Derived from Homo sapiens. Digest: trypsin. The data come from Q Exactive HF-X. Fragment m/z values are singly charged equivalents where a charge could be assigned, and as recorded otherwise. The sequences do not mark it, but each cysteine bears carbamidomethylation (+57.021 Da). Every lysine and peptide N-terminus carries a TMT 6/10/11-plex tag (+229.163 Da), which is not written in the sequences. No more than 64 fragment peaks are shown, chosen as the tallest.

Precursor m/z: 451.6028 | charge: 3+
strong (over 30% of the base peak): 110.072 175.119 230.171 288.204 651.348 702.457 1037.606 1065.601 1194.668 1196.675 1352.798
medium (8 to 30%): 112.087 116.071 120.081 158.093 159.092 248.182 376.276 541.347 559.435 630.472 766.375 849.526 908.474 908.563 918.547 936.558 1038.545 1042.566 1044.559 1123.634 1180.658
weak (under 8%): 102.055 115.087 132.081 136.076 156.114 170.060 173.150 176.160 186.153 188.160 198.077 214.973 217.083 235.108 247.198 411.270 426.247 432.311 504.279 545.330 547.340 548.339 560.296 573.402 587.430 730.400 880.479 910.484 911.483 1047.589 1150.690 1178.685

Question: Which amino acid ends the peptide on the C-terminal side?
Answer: Residue: arginine (R).

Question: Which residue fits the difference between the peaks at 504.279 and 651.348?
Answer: The gap comes to 147.069. The residue that fits is phenylalanine (F), residue mass 147.068.

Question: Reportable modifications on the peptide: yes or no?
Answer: No reportable modification.

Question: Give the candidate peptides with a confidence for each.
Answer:
- KDFSELR, 0.99

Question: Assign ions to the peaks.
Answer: imm E at 102.055 | imm R-NH3 at 112.087 | imm F at 120.081 | y(1)-NH3 at 158.093 | y(1) at 175.119 | int. SE at 217.083 | tag ion at 230.171 | int. FS at 235.108 | y(2) at 288.204 | y(4) at 504.279 | a(1) at 559.435 | b(1) at 587.430 | y(5) at 651.348 | b(2) at 702.457 | y(6) at 766.375 | b(3) at 849.526 | a(4) at 908.563 | b(4)-H2O at 918.547 | b(4) at 936.558 | a(5) at 1037.606 | b(5)-H2O at 1047.589 | b(5) at 1065.601 | a(6) at 1150.690 | b(6) at 1178.685 | precursor at 1352.798

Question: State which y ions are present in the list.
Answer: y1, y2, y4, y5 and y6.

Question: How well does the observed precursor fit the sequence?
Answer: Theoretical m/z = 451.6028, thus error = 0.0 ppm.

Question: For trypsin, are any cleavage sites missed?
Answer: 1, located after K1.